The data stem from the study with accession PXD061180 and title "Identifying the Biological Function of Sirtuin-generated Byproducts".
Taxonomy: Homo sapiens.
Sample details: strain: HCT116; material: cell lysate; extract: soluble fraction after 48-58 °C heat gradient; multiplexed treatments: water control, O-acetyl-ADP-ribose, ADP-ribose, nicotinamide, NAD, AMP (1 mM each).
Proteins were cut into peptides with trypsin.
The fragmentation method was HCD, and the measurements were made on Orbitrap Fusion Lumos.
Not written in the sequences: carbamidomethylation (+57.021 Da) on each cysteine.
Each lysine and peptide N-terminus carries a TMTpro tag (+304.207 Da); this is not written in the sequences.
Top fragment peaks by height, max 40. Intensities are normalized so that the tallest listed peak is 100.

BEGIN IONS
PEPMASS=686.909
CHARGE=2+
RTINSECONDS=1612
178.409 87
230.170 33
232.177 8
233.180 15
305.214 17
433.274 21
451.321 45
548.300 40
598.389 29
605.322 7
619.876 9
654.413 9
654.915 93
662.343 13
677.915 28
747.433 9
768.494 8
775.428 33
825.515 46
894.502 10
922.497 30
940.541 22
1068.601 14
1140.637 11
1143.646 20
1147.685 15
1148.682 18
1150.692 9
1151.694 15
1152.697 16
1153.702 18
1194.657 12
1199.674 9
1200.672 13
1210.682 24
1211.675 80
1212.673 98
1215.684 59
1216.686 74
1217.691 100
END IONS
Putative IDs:
1. QDGGLFK (confidence 99%)
PTMs: only the fixed ones
Molecular formula: C50[13C]14H103N11[15N]4O17
Calculated mass: 1371.8007 Da
Explained intensity: 27%
Backbone bonds with an ion: 6 of 6
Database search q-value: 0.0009
Protein: Transcription factor 7-like 2 (TCF7L2, Q9NQB0)
Precursor neutral mass: 1371.803 Da
Peak annotations: 305.214: tag ion, 433.274: b1, 451.321: y1, 548.300: b2, 598.389: y2, 605.322: b3, 662.343: b4, 747.433: a5, 768.494: y4, 775.428: b5, 825.515: y5, 894.502: a6, 922.497: b6, 940.541: y6